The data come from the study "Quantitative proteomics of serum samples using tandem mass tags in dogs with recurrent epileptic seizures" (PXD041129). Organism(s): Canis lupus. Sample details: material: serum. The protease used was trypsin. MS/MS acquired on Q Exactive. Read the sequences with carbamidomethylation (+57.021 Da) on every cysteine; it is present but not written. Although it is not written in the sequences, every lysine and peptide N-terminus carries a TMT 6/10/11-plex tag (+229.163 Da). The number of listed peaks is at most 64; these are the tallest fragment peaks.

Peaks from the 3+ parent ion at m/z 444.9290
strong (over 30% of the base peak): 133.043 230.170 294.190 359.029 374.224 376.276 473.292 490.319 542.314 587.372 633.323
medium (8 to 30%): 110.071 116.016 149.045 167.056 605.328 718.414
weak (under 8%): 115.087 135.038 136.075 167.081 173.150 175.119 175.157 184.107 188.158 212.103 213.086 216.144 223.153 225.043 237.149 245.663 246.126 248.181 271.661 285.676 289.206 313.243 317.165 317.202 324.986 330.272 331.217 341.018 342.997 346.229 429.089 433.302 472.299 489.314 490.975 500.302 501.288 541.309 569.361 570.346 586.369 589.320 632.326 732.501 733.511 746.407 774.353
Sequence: SGVCIPNK
Conf.: 99%
PTMs: only the fixed ones; Chemical formula: C52[13C]8H103N13[15N]2O16S; Calculated monoisotopic mass: 1331.7637 Da; Precursor error: +1.1 ppm; Share of listed intensity explained: 69%; Bonds covered: 7 of 7; Source protein: Complement factor I (CFI, A0A8I3Q318); Order taken from the database: none
Peak assignments:
| m/z | ion |
|---|---|
| 133.043 | C(cam) immonium |
| 184.107 | int PN-CO |
| 212.103 | int PN |
| 230.170 | cleaved tag |
| 237.149 | y2-NH3^2 |
| 245.663 | y2^2 |
| 285.676 | y3-NH3^2 |
| 289.206 | a1 |
| 294.190 | y3^2 |
| 317.202 | b1 |
| 346.229 | a2 |
| 374.224 | b2 |
| 376.276 | y1 |
| 473.292 | b3 |
| 490.319 | y2 |
| 569.361 | y3-H2O |
| 570.346 | y3-NH3 |
| 587.372 | y3 |
| 605.328 | a4 |
| 633.323 | b4 |
| 718.414 | a5 |
| 746.407 | b5 |